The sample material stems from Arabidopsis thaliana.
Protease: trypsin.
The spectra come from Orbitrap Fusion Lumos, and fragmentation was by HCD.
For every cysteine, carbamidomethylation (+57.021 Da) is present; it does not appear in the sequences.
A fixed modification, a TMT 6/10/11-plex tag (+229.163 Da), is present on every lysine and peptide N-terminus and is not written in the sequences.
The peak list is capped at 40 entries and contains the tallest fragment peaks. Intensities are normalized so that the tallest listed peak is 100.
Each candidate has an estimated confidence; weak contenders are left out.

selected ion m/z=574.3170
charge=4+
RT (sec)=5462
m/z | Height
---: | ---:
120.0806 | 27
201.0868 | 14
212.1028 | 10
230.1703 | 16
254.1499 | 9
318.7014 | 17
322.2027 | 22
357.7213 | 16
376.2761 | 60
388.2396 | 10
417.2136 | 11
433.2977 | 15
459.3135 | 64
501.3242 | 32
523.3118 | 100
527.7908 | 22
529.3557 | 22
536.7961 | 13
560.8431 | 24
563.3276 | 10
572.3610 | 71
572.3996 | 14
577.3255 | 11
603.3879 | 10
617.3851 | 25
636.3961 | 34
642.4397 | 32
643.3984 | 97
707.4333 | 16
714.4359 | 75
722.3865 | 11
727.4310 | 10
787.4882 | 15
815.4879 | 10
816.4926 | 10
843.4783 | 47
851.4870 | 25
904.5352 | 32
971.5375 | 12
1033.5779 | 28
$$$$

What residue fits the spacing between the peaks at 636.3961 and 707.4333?
The observed gap, 71.0372, agrees with the residue mass of alanine (A), 71.0371.

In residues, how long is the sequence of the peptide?
Its length is 19 residues.

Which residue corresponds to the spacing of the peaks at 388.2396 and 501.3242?
The gap equals 113.0846 and corresponds to leucine or isoleucine (L/I), which has a residue mass of 113.0841.

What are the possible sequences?
1. SAIAAAEQTVSNAGSAIM[Oxidation]K (99%)

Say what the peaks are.
376.2761 (y1), 523.3118 (y2), 636.3961 (y3), 318.7014 (y3++), 707.4333 (y4), 851.4870 (y6), 388.2396 (b2), 501.3242 (b3), 572.3610 (b4), 643.3984 (b5), 714.4359 (b6), 843.4783 (b7), 971.5375 (b8), 459.3135 (y2-CH4SO), 572.3996 (y3-CH4SO), 787.4882 (y6-CH4SO), 815.4879 (a7), 201.0868 (int(AE)), 230.1703 (tag ion)

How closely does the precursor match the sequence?
+1.5 ppm, based on a calculated m/z of 574.3161.

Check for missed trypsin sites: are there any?
No.

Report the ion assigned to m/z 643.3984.
The peak at m/z 643.3984 belongs to b5, i.e. the first 5 residues (SAIAA), charge 1+.